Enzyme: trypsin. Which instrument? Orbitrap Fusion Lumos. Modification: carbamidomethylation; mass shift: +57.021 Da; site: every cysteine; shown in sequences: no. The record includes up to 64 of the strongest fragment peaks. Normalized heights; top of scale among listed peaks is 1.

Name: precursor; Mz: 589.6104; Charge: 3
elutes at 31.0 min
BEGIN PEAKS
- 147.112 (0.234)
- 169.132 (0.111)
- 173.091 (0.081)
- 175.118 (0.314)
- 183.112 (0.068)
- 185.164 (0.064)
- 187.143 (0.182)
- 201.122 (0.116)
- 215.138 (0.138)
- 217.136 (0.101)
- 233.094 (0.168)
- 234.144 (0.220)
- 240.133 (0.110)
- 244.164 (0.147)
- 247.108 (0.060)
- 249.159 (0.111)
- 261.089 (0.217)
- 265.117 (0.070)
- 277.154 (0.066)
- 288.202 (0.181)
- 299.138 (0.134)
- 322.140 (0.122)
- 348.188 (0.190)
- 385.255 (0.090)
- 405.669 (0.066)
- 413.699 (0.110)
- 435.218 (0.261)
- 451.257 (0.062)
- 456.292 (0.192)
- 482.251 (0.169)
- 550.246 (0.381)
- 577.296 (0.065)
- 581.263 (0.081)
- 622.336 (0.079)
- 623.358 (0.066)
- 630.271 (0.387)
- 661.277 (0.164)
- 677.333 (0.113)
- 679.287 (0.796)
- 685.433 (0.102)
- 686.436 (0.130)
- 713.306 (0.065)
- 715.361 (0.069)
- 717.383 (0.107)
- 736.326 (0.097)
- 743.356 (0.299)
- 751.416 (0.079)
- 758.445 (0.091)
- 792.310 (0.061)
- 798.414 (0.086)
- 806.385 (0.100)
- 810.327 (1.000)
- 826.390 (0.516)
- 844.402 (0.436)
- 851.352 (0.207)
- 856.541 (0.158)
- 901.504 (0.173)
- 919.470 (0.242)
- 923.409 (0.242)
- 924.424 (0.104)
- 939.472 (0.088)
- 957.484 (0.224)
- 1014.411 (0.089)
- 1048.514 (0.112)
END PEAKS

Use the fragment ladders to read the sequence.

The precursor is at m/z 589.6104, its charge is 3+, and its neutral mass is 1765.809 Da.

y ladder, read from the C-terminal end, beginning with water plus a proton (19.018):
y1 147.112: +128.094 = K
y2 234.144: +87.032 = S
y3 348.188: +114.044 = N
y4 435.218: +87.030 = S
y5 550.246: +115.028 = D
y6 679.287: +129.041 = E
y7 810.327: +131.040 = M
y8 923.409: +113.082 = L/I
Remaining mass between the last y ion and MH+: 843.41 = a stretch that the mass alone does not identify

b ladder as read from the N-terminus, with a proton (1.007) as the base:
b(n) 630.271: +629.264 = a stretch that the mass alone does not identify
b(n) 743.356: +113.085 = L/I
b(n) 844.402: +101.046 = T
b(n) 957.484: +113.082 = L/I

Combined: [gap 629.264]LTLMEDSNSK. These steps give only the mass of each gap. Mass does not tell L from I, so L stands for either.

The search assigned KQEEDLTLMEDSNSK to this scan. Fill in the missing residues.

- KQEED: calculated 629.266, observed 629.264
Its calculated mass is 1765.804 Da, and the precursor gives 1765.809.

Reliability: 0.99
Fragment annotation: 147.112 is y1+; 187.143 is int. LT-CO; 215.138 is int. LT; 233.094 is int. ME-CO; 234.144 is y2+; 240.133 is b2-NH3+; 261.089 is int. ME; 348.188 is y3+; 405.669 is y7++; 413.699 is b7-H2O++; 435.218 is y4+; 550.246 is y5+; 630.271 is b5+; 661.277 is y6-H2O+; 679.287 is y6+; 715.361 is a6+; 743.356 is b6+; 792.310 is y7-H2O+; 810.327 is y7+; 826.390 is b7-H2O+; 844.402 is b7+; 923.409 is y8+; 939.472 is b8-H2O+; 957.484 is b8+